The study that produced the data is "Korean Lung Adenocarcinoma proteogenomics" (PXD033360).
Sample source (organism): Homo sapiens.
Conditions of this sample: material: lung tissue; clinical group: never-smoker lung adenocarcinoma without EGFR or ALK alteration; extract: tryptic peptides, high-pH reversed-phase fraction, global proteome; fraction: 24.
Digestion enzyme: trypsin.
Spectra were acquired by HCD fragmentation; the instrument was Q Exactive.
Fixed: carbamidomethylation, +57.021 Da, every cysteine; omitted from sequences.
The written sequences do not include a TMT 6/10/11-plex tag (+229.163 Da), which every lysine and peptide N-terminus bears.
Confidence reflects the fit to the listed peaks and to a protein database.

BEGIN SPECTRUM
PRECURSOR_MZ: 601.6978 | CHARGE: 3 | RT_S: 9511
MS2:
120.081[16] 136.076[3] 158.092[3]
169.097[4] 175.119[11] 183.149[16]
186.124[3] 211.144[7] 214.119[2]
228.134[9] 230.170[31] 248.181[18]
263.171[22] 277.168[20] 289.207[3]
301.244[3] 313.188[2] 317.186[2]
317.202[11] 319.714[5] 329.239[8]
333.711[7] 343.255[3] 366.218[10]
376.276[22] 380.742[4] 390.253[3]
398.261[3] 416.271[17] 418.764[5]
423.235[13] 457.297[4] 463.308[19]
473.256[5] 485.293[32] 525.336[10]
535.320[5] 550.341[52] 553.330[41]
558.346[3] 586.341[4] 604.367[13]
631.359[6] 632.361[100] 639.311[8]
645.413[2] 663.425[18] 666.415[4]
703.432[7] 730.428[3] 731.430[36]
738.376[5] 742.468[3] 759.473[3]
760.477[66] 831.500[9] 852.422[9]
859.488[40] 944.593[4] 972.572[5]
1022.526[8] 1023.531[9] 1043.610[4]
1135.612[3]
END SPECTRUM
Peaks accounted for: 376.276: y1 +K; 463.308: y2 +S; 550.341: y3 +S; 663.425: y4 +L; 760.477: y5 +P; 380.742: y5++; 944.593: y7 +LA; 317.202: b1 +S; 485.293: b3 +PA; 632.361: b4 +F; 731.430: b5 +V; 859.488: b6 +Q; 972.572: b7 +L; 1043.610: b8 +A; 645.413: y4-H2O; 742.468: y5-H2O; 289.207: a1; 457.297: a3; 604.367: a4; 703.432: a5; 169.097: int. PA; 183.149: int. PL-CO; 211.144: int. PL; 228.134: int. VQ; 313.188: int. QLA; 120.081: immonium F; 230.170: cleaved tag
Putative peptide: SPAFVQLAPLSSK
Reliability: firm, 99%
Also possible: none close
PTMs: only the fixed ones | Precursor mass error: +0.4 ppm | Intensity explained: 64% | Backbone bonds with an ion: 11 of 12 | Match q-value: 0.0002
Probably co-isolated: VSHLLGINVTDFTR/3 at m/z 601.01, with 175.119: y1; 416.271: b2; 423.235: y3; 553.330: b3; 639.311: y5; 666.415: b4; 738.376: y6; 852.422: y7; 1022.526: y9; 1135.612: y10